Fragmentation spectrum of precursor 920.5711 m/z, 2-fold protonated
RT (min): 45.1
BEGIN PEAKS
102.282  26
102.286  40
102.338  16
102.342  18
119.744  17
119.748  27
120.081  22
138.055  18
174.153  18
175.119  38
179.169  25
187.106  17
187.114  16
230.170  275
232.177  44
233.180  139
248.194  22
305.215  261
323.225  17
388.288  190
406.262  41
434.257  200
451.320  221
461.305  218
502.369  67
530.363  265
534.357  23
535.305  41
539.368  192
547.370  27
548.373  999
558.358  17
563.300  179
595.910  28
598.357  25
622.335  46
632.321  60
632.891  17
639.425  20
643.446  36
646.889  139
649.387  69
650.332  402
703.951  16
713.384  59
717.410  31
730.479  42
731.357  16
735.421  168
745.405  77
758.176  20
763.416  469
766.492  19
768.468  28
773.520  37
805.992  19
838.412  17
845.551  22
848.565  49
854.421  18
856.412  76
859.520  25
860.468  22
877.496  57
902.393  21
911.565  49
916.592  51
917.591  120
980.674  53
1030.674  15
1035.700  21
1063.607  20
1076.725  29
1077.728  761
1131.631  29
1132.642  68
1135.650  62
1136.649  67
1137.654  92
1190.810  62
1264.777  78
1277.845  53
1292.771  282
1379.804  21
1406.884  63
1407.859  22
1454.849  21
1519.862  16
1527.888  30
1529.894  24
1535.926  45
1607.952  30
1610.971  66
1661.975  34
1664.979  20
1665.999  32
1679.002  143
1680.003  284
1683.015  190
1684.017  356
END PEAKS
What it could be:
* [+304.2071]-EESLPK[+304.2071]PK[+304.2071] 99%
Molecular formula: C65[13C]21H145N13[15N]6O23 | Explained intensity: 58% | Bonds covered: 7 of 7 | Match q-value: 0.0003 | Species: Homo sapiens | Neutral mass: 1839.128 Da | Residues the ladder does not order: none
Fragment assignments:
451.32: y1
548.37: y2
980.67: y3
1077.73: y4
539.37: y4^2+
1190.81: y5
595.91: y5^2+
1277.85: y6
639.43: y6^2+
1406.88: y7
703.95: y7^2+
434.26: b1
563.30: b2
650.33: b3
763.42: b4
860.47: b5
1292.77: b6
646.89: b6^2+
530.36: y2-18
632.32: b3-18
745.41: b4-18
406.26: a1
535.31: a2
622.34: a3
735.42: a4
1264.78: a6
911.57: parent-18^2+
643.45: int. LPK[+304.2071]
730.48: int. SLPK[+304.2071]
305.22: whole tag

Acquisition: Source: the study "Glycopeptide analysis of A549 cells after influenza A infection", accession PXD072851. Experimental condition: organism: Homo sapiens; influenza A virus; strain: A549; material: cells; fraction: F13. Protease for the digest: trypsin. Method used for fragmentation: HCD.